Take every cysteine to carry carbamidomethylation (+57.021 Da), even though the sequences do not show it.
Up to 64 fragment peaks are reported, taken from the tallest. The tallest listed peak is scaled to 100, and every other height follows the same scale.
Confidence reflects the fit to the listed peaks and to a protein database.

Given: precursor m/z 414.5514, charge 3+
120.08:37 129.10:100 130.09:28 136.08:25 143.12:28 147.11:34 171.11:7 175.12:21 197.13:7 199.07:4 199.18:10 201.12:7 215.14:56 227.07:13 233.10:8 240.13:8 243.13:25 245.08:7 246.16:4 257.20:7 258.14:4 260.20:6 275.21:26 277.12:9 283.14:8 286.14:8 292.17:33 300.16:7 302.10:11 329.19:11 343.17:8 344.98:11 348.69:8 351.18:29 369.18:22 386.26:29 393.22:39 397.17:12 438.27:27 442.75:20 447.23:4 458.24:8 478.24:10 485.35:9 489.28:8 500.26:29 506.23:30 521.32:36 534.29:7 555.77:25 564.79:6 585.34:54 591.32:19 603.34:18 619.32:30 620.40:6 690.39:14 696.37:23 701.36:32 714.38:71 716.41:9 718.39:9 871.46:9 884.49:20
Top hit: LEDGIEFYKK
Confidence: almost certain, 99%
Other candidates: none
Modifications: none; Formula: C58H88N12O18; Share of listed intensity explained: 61%; Cleavages seen: 8 of 9; Species: Homo sapiens; Measured neutral mass: 1240.632 Da; Residues whose order the peaks leave open: G4-I5
Matched peaks: {"147.11": "y1 +K", "275.21": "y2 +K", "438.27": "y3 +Y", "585.34": "y4 +F", "714.38": "y5 +E", "884.49": "y7 +GI", "442.75": "y7 2+", "500.26": "y8 2+ +D", "564.79": "y9 2+ +E", "243.13": "b2 +LE", "129.10": "y1-H2O", "130.09": "y1-NH3", "257.20": "y2-H2O", "696.37": "y5-H2O", "348.69": "y5-H2O 2+", "555.77": "y9-H2O 2+", "397.17": "b4-H2O", "215.14": "a2", "143.12": "int GI-CO", "171.11": "int GI", "227.07": "int ED-H2O", "245.08": "int ED", "277.12": "int EF", "286.14": "int DGI", "292.17": "int YK", "300.16": "int GIE", "302.10": "int EDG", "447.23": "int GIEF", "120.08": "imm. F", "136.08": "imm. Y"}

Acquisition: The sample was taken from Homo sapiens. Peptide fragmentation: HCD.